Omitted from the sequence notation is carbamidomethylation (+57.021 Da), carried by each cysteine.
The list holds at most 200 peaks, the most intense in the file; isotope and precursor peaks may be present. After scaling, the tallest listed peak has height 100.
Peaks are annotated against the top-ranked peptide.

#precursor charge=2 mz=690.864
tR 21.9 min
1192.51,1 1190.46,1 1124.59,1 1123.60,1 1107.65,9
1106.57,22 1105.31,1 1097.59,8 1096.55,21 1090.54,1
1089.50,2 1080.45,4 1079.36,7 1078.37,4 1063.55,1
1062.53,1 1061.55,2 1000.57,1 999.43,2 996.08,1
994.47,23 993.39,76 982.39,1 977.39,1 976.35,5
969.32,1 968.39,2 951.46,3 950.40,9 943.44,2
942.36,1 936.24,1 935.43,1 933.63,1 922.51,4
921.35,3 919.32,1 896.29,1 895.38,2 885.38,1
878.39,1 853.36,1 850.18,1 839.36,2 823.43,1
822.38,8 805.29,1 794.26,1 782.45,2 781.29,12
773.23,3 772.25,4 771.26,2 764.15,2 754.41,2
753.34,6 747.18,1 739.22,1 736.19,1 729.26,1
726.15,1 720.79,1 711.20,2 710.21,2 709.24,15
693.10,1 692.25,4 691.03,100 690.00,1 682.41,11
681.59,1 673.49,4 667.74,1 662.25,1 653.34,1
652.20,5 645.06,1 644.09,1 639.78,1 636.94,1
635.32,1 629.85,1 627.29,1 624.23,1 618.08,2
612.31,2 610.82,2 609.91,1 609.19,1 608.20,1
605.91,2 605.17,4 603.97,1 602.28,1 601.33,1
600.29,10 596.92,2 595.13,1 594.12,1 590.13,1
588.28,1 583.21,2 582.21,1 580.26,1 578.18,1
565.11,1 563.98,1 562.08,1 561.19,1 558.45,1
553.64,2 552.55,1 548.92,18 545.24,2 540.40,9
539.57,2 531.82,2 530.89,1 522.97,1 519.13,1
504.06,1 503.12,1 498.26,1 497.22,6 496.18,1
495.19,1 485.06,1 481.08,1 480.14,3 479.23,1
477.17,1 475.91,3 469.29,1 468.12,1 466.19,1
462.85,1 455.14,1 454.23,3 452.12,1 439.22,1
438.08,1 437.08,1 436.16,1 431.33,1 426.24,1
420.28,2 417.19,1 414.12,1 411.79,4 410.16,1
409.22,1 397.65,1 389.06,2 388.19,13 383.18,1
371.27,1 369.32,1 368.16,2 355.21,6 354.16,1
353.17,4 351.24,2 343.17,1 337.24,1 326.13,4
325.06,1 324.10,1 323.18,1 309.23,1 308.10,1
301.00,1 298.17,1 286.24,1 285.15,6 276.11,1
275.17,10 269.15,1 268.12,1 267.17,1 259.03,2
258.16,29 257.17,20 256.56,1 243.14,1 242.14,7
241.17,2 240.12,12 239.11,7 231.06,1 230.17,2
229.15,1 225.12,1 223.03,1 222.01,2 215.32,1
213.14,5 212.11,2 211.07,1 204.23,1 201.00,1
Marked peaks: 275.17 y2, 388.19 y3, 600.29 y5, 999.43 y8, 1096.55 y9, 548.92 y9(2+), 285.15 b3, 781.29 b7, 993.39 b9, 1106.57 b10, 258.16 y2-17, 583.21 y5-17, 976.35 b9-17, 1089.50 b10-17, 753.34 a7, 257.17 a3 or y2-18, 389.06 y3 13C, 601.33 y5 13C, 782.45 b7 13C, 977.39 b9-17 13C, 994.47 b9 13C, 1000.57 y8 13C, 1090.54 b10-17 13C, 1097.59 y9 13C, 1107.65 b10 13C
Call: GNLPNREPDIQK (high)
PTMs: none | Calculated monoisotopic mass: 1379.7157 Da | Matched intensity: 42% | Bond coverage: 5 of 11 | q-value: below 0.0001 | Protein match: Isoleucine--tRNA ligase (ileS, Q45477) | Protein positions: 18-29 | Protein's organism: Bacillus subtilis | Neutral mass: 1379.713 Da | Residues whose order the peaks leave open: G1-L3, N5-E7, P8-D9, Q11-K12

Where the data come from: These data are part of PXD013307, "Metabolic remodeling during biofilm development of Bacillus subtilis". Taxon: Bacillus subtilis subsp. subtilis NCIB 3610 = ATCC 6051 = DSM 10. Digestion was done with trypsin. Fragmentation mode: HCD. Fragments were measured at unit resolution, so match them within 0.5 m/z.